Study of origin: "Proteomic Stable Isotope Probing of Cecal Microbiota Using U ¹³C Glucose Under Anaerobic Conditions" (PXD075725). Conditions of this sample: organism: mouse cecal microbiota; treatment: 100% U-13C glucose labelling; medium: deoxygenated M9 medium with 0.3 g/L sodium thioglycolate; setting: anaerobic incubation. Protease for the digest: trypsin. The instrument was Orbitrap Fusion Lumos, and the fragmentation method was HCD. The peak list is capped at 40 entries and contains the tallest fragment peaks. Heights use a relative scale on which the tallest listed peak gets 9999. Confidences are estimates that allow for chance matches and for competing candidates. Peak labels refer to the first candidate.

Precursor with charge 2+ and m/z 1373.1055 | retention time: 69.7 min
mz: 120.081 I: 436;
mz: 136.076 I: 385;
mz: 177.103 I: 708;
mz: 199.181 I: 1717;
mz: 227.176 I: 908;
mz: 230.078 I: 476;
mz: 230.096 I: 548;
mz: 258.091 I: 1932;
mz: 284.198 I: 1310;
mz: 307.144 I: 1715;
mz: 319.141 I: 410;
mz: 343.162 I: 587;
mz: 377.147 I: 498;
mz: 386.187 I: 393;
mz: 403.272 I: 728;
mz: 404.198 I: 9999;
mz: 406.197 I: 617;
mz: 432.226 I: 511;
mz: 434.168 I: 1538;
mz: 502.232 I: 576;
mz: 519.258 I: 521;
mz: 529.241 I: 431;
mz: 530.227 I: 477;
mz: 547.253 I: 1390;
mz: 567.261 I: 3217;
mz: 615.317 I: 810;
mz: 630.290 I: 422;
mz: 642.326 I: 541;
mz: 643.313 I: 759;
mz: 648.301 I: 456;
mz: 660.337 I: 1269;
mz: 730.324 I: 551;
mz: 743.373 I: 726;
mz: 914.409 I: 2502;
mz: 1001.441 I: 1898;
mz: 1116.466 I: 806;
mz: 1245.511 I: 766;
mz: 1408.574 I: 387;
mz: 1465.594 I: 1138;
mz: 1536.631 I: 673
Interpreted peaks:
* 307.144 = y2 +C(cam)K
* 404.198 = y3 +P
* 567.261 = y4 +Y
* 730.324 = y5 +Y
* 914.409 = y7 +PS
* 1001.441 = y8 +S
* 1116.466 = y9 +D
* 1245.511 = y10 +E
* 1408.574 = y11 +Y
* 1465.594 = y12 +G
* 1536.631 = y13 +A
* 227.176 = b2 +II
* 284.198 = b3 +G
* 660.337 = b6 +FND
* 386.187 = y3-H2O
* 642.326 = b6-H2O
* 643.313 = b6-NH3
* 199.181 = a2
* 230.078 = internal-ND
* 230.096 = internal-PC(cam)-CO
* 258.091 = internal-PC(cam)
* 319.141 = internal-GFN
* 343.162 = internal-NDL
* 377.147 = internal-FND
* 432.226 = internal-IGFN
* 434.168 = internal-GFND
* 120.081 = immonium F
* 136.076 = immonium Y
Top hit: IIGFNDLTN(deam)GYAGYEDSPSYYPC(cam)K (confidence 0.90)
Modifications: deamidation on N9 and carbamidomethylation on C23
Theoretical neutral mass: 2744.1952 Da
Mass error: +0.4 ppm
Share of listed intensity explained: 83%
Bond coverage: 14 of 23
Measured neutral mass: 2744.196 Da